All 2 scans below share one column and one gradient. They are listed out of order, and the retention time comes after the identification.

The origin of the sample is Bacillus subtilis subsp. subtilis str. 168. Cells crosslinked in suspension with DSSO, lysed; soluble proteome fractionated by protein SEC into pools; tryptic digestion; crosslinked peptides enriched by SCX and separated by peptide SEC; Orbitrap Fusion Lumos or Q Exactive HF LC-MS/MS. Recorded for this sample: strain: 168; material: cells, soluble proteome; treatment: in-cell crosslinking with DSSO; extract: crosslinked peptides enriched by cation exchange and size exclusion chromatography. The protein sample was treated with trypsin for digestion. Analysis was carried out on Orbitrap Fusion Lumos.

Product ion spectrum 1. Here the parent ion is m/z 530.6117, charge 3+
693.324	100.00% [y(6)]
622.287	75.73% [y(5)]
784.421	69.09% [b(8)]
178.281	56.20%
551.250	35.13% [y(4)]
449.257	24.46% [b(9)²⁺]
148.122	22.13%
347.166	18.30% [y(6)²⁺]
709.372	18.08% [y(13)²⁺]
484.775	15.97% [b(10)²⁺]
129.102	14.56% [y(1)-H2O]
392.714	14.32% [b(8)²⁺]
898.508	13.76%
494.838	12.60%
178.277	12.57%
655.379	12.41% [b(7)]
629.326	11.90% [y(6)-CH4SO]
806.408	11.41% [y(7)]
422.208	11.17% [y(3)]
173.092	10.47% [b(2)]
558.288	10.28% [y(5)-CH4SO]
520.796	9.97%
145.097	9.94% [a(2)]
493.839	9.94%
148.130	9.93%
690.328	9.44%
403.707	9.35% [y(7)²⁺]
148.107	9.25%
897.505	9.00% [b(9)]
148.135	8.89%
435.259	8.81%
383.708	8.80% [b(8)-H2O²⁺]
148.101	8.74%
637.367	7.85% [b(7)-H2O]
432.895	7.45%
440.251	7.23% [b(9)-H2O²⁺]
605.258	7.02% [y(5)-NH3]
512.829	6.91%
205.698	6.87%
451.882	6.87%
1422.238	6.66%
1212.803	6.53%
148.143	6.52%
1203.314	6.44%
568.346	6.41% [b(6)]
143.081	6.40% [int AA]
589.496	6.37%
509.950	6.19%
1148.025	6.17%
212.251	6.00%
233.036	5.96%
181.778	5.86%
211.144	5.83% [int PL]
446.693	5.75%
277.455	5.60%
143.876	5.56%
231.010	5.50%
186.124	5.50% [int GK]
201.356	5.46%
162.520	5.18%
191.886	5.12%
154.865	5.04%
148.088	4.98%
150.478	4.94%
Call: ATGKPLSELAAEM[Oxidation]QK (0.99)
Retention time: 33.5 min

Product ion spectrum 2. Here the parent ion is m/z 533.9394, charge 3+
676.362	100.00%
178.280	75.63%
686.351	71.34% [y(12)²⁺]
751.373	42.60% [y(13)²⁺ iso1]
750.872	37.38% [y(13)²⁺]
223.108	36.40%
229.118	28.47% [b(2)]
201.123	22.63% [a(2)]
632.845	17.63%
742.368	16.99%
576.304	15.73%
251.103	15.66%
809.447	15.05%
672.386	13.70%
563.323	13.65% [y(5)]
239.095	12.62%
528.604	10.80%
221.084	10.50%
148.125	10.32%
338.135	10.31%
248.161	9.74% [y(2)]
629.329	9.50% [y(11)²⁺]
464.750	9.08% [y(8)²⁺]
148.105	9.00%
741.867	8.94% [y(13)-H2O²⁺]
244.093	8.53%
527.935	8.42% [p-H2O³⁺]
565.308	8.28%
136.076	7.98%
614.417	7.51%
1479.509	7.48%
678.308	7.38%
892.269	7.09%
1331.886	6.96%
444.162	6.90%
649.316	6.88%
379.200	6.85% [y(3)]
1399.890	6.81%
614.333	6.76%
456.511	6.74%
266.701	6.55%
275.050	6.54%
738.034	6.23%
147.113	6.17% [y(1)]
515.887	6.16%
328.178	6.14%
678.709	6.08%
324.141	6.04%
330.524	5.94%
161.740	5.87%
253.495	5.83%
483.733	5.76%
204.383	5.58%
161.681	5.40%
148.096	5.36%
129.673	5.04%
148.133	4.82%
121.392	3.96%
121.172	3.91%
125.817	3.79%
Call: VENELSHDIAIMTK (0.99)
Retention time: 57.4 min